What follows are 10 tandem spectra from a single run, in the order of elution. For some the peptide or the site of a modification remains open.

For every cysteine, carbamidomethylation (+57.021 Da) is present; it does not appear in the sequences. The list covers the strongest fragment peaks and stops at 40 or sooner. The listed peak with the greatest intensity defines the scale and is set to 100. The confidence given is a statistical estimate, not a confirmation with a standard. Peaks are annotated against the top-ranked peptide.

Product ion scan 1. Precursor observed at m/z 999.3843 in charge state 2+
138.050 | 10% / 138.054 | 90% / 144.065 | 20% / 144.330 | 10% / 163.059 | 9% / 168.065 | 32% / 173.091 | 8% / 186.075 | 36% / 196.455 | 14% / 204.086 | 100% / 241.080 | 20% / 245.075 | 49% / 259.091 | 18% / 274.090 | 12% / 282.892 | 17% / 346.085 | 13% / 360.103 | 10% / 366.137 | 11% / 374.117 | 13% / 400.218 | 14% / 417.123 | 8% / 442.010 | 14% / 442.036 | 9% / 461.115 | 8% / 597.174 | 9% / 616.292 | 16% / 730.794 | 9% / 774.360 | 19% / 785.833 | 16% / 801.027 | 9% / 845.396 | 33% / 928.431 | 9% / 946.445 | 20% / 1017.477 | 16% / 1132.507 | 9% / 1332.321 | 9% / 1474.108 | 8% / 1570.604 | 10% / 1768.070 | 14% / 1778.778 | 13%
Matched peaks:
400.218,b4
616.292,b6 +SE
774.360,b8 +SA
845.396,b9 +A
946.445,b10 +T
1017.477,b11 +A
1132.507,b12 +D
245.075,y2-H2O
374.117,y3-H2O
928.431,b10-H2O
346.085,int. DDD
360.103,int. DDE
417.123,int. ADDD
461.115,int. DDDD
Candidate: GKVDSESAATADDDDEEED
Estimated probability: 0.90

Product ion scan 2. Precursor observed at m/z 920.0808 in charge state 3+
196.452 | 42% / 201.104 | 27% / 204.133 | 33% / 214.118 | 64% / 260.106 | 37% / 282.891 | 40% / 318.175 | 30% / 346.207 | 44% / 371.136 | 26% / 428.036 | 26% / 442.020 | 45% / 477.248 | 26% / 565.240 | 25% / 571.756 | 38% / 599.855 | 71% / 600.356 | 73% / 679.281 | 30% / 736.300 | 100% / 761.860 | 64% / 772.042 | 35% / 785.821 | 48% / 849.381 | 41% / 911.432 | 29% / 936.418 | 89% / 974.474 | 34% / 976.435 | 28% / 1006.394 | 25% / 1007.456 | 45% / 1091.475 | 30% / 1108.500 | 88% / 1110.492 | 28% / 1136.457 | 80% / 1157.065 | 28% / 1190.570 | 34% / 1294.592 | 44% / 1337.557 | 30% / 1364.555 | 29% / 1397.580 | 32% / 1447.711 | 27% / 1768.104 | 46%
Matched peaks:
204.133,y2 +GK
318.175,y3 +N
565.240,y5 +SC
679.281,y6 +N
736.300,y7 +G
849.381,y8 +L
936.418,y9 +S
1007.456,y10 +A
1108.500,y11 +T
1294.592,y13 +SV
976.435,b9
1136.457,b10 +C
1364.555,b12 +PM
1091.475,y11-NH3
Candidate: ARQETSDTSCPMVSVTASLGNSCNGK picked at isotope +1
Estimated probability: 0.99

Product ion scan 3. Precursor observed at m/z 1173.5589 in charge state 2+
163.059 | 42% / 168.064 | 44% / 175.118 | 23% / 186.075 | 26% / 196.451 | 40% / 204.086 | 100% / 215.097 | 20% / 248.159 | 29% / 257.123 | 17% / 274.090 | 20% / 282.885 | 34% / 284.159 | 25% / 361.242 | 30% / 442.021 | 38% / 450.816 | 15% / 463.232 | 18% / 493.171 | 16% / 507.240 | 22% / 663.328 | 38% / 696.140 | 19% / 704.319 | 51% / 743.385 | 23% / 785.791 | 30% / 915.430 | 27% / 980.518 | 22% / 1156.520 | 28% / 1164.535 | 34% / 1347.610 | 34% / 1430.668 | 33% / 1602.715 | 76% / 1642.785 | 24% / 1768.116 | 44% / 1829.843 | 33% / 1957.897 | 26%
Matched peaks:
175.118,y1 +R
704.319,y6
1430.668,y12
1602.715,y14 +GD
1829.843,y16 +NI
1957.897,y17 +Q
743.385,b6
915.430,b8 +GD
1164.535,precursor-NH3++
Candidate: KMQQNIGDLEQQLDEEEAAR picked at isotope +1
Estimated probability: 0.90

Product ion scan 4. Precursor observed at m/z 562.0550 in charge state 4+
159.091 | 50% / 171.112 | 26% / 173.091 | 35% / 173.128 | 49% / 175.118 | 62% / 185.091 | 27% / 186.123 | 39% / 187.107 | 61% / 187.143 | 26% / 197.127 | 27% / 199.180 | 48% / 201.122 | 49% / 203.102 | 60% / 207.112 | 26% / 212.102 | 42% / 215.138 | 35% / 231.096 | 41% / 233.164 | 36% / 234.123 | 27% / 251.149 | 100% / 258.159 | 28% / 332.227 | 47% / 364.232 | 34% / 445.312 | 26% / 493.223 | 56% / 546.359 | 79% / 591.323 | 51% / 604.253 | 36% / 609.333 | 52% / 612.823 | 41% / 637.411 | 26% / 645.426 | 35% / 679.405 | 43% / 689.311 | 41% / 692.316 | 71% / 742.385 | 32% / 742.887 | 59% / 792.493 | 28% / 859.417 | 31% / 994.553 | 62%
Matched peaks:
332.227,y3 +GKK
445.312,y4 +L
546.359,y5 +T
645.426,y6 +V
792.493,y7 +F
994.553,y9 +SD
612.823,y11++ +TE
251.149,b2 +LH
364.232,b3 +L
609.333,b6 +GST
591.323,b6-H2O
Candidate: LHLGSTPNSLTESDFVTLGKK picked at isotope +1
Estimated probability: 0.98

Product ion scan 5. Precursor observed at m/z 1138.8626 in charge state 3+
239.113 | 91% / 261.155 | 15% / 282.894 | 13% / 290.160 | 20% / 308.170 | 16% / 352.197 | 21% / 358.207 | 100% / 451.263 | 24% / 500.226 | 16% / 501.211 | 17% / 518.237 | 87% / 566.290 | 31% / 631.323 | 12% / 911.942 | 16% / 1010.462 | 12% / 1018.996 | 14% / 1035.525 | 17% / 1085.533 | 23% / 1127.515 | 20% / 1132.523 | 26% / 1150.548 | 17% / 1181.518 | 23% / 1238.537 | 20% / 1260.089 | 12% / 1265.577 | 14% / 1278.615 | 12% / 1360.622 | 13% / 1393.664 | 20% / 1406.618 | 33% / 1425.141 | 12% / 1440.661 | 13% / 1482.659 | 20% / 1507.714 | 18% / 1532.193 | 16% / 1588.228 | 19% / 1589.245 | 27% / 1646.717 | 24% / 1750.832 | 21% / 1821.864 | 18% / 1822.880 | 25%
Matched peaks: nothing assigned
Candidate: unidentified

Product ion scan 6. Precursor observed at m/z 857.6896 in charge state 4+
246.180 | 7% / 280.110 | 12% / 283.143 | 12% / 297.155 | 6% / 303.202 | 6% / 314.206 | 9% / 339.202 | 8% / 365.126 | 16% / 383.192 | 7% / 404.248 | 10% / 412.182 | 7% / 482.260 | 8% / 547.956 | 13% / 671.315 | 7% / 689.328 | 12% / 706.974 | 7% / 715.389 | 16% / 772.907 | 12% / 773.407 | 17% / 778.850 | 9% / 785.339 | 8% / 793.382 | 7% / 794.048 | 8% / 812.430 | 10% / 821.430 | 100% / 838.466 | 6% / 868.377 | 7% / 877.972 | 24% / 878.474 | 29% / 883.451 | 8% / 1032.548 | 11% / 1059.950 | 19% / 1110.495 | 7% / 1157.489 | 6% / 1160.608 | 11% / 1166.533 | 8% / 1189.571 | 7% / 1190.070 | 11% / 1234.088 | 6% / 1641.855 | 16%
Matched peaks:
246.180,y2 +VK
303.202,y3 +G
404.248,y4 +T
838.466,y8
1032.548,y10 +GH
1160.608,y11 +Q
715.389,y14++ +GLV
772.907,y15++ +N(+0.98)
1641.855,y16 +P
821.430,y16++
547.956,y16+++
877.972,y17++ +L
314.206,b3 +SLI
689.328,b7
812.430,y16-H2O++
671.315,b7-H2O
383.192,int. LPN(+0.98)G
412.182,int. PQGE
482.260,int. PN(+0.98)GLV
773.407,y15++ 13C
878.474,y17++ 13C
Candidate: SLIGCGTPQGETSANTVLPN(+0.98)GLVQGHAYTVTGVK
Estimated probability: 0.90

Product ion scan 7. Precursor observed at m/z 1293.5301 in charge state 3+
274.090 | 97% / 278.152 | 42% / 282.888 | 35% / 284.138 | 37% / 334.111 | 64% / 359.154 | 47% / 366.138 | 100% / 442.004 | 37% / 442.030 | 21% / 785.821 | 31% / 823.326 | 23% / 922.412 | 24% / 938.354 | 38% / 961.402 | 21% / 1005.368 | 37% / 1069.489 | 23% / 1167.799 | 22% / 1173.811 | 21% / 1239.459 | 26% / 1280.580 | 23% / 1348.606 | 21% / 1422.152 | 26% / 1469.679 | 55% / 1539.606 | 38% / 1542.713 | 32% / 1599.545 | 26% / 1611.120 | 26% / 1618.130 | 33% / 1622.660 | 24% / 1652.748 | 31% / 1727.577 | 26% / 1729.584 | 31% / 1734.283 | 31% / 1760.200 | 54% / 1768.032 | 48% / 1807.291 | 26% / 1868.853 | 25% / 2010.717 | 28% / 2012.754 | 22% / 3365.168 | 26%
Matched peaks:
278.152,y2 +MK
823.326,y6
938.354,y7 +D
1239.459,y9 +WD
1005.368,y17++
1618.130,y29++
359.154,b4
Candidate: TAADPWSAASQGHPQAYQGPGAEDDEWDDEWDDMK picked at isotope +2
Estimated probability: 0.60
Could also be: TAADPWSAASQGHPQAYQ(+0.98)GPGAEDDEWDDEWDDMK picked at isotope +1 (0.15); TAADPWSAASQGHPQ(+0.98)AYQGPGAEDDEWDDEWDDMK picked at isotope +1 (0.15)
The 1 Da shift has two readings: isotope or deamidation.

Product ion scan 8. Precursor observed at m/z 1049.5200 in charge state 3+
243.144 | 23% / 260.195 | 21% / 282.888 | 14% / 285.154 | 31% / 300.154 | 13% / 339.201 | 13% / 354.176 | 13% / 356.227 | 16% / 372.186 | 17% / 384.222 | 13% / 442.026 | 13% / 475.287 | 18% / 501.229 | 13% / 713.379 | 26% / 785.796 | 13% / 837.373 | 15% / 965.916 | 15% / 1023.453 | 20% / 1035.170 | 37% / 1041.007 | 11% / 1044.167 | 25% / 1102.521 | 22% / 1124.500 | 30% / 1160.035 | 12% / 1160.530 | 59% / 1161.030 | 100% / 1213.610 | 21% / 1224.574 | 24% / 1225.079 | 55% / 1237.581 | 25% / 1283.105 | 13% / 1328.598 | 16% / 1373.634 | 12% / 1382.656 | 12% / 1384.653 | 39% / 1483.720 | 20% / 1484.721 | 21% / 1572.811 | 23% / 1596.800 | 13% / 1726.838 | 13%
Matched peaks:
260.195,y2 +LK
1160.530,y21++
1224.574,y22++ +K
285.154,b3 +VAN
384.222,b4 +V
356.227,a4
1161.030,y21++ 13C
1225.079,y22++ 13C
Candidate: VANVSARKPGMGGGDEERVELMNEVEMLK picked at isotope +1
Estimated probability: 0.60
Could also be: something else (0.40)

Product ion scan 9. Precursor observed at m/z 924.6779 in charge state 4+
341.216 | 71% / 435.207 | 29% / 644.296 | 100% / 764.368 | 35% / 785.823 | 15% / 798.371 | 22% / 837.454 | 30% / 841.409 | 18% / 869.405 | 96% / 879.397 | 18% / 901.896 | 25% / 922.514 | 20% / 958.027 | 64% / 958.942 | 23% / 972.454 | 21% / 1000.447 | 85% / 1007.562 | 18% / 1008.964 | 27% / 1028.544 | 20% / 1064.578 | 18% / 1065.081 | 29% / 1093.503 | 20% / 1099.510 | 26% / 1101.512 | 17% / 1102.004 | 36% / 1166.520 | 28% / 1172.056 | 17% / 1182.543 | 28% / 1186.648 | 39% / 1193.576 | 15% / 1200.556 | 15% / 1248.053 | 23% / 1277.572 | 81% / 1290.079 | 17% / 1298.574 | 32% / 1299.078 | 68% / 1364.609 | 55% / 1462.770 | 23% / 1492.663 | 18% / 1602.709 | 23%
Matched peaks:
764.368,y6
879.397,y7 +D
1277.572,y11
1364.609,y12 +S
1602.709,y14 +TH
901.896,y16++ +AE
1008.964,y18++ +TL
1102.004,y19++ +W
1166.520,y20++ +E
1248.053,y21++ +Y
1298.574,y22++ +T
644.296,b6
798.371,b8 +PG
869.405,b9 +A
435.207,b9++
1000.447,b10 +M
1099.510,b11 +V
1200.556,b12 +T
1492.663,b14 +YE
1182.543,b12-H2O
841.409,a9
972.454,a10
1299.078,y22++ 13C
Candidate: RDDSVAPGAMVTYEWTLAETHSPTAEDTNCLTR picked at isotope +1
Estimated probability: 0.90

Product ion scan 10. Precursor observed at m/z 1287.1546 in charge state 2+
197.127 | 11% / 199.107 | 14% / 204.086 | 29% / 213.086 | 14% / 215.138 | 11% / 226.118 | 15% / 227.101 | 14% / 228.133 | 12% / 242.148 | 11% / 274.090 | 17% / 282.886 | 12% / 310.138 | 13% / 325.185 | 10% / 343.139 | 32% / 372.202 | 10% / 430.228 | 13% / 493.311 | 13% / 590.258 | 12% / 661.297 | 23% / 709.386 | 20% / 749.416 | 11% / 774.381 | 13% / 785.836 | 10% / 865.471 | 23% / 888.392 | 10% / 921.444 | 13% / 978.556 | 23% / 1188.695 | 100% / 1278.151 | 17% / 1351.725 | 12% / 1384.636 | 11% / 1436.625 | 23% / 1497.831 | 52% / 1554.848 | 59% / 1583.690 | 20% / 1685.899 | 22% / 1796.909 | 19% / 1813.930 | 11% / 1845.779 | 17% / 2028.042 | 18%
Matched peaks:
493.311,y4
709.386,y6 +SE
865.471,y8 +GV
978.556,y9 +L
1188.695,y11 +PI
1497.831,y14 +PPD
749.416,y14++
1554.848,y15 +G
1685.899,y16 +M
1813.930,y17 +Q
888.392,b8
1796.909,y17-NH3
343.139,b3-H2O
1278.151,precursor-H2O++
213.086,int. PD
228.133,int. VQ
310.138,int. PPD
Candidate: SSWWGGVQMGPPDPILGVSEAFKK
Estimated probability: 0.90

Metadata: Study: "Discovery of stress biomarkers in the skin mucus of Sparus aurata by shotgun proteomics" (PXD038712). The sample was prepared from Sparus aurata. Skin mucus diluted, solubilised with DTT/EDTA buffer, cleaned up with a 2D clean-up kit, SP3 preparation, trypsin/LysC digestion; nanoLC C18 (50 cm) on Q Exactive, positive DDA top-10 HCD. Conditions of this sample: material: skin mucus; treatment: hypoxia. enzyme=trypsin. Acquisition instrument: Q Exactive.